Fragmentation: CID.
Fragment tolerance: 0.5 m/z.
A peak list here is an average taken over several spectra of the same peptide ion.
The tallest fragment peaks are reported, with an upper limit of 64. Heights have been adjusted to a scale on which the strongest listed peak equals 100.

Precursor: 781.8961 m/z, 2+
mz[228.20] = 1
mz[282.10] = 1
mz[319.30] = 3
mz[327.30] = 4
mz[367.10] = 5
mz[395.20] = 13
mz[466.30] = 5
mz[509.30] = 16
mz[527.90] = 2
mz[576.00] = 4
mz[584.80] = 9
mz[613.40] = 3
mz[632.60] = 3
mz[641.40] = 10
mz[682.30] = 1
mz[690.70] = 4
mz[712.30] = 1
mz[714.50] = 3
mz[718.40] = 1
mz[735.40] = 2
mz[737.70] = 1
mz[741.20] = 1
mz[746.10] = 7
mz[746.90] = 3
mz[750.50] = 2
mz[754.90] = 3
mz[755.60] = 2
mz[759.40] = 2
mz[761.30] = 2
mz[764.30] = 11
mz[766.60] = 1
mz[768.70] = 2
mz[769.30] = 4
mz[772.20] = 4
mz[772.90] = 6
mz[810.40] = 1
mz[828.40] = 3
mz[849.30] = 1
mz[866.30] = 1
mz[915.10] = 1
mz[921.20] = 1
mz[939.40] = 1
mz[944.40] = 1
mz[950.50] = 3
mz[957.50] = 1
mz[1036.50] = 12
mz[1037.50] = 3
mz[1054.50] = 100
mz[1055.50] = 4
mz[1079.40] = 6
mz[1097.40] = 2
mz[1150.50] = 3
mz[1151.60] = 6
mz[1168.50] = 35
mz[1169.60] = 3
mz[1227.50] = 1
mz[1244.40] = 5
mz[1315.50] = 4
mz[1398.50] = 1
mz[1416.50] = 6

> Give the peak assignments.
319.30 = y3, 367.10 = a4, 395.20 = b4, 466.30 = y4, 509.30 = b5, 584.80 = y10++, 613.40 = y5, 641.40 = y11++, 714.50 = y6, 772.90 = prec-H2O++, 828.40 = y7, 950.50 = b9, 1036.50 = y9-H2O, 1054.50 = y9, 1055.50 = y9 isotope, 1079.40 = b10-H2O, 1150.50 = y10-H2O, 1151.60 = y10-NH3, 1168.50 = y10, 1169.60 = y10 isotope, 1244.40 = b11, 1315.50 = b12, 1416.50 = b13

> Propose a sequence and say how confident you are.
Q[Gln->pyro-Glu]AVINPENTFFATK (0.99)